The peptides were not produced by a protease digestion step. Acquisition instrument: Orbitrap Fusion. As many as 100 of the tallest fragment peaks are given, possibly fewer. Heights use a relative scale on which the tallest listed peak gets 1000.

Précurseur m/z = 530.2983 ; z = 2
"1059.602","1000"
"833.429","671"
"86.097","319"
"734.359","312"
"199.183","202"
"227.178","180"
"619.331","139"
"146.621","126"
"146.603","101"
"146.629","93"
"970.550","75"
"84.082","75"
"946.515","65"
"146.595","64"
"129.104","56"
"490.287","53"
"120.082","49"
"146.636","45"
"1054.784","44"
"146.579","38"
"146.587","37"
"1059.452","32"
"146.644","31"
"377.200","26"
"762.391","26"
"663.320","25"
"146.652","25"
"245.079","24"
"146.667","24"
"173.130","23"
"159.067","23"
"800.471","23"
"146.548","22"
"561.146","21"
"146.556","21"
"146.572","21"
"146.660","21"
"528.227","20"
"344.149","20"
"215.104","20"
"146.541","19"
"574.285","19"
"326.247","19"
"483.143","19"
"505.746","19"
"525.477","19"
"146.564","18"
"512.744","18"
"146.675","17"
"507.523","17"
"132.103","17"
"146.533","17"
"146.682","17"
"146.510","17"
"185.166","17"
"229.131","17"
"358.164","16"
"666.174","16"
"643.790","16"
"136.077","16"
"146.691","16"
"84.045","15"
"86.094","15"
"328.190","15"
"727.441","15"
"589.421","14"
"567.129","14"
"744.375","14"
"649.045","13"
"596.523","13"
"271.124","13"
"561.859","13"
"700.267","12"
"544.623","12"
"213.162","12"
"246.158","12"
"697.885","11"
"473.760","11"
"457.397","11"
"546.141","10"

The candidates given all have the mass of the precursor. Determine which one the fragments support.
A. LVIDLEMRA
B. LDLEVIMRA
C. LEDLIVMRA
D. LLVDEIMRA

D, which is LLVDEIMRA.

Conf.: 0.99
Fragment assignments: 1059.602: precursor; 833.429: y(7); 86.097: Imm-L/I; 734.359: y(6); 199.183: a(2); 227.178: b(2); 619.331: y(5); 970.550: b(8); 946.515: y(8); 490.287: y(4); 377.200: y(3); 245.079: int(DE); 344.149: int(VDE); 215.104: int(VD); 326.247: b(3); 185.166: int(LV-CO); 229.131: y(2)-NH3; 358.164: int(DEI); 84.045: Imm-E-H2O; 328.190: int(LVD); 213.162: int(LV); 246.158: y(2); 473.760: y(8)++